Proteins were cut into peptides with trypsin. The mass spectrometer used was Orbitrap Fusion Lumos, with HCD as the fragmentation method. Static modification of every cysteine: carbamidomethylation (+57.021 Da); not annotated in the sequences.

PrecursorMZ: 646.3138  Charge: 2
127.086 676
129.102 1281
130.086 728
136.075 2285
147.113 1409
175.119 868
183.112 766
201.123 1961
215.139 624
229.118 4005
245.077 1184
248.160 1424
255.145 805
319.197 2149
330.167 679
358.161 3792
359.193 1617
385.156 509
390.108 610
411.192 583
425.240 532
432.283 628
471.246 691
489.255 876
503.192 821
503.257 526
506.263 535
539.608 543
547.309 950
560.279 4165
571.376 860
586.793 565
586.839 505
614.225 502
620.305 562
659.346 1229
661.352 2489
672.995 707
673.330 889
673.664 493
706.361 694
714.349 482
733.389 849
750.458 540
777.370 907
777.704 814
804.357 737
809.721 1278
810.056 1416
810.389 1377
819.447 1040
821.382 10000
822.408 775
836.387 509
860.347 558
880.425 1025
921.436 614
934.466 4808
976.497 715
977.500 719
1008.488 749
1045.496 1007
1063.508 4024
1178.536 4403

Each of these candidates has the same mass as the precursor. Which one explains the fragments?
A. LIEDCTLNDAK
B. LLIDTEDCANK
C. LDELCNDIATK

C

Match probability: 99%
Labelled peaks: 821.38 (y7), 934.47 (y8), 1178.54 (y10), 1063.51 (y9), 229.12 (b2), 358.16 (b3), 661.35 (y6), 319.20 (y3), 201.12 (a2), 248.16 (y2), 147.11 (y1), 129.10 (y1-H2O), 245.08 (int(DE)), 1045.50 (y9-H2O), 547.31 (y5), 503.19 (int(LCND)), 804.36 (y7-NH3), 130.09 (y1-NH3), 471.25 (b4), 330.17 (a3), 432.28 (y4), 390.11 (int(CND)), 411.19 (y7²⁺), 860.35 (b7)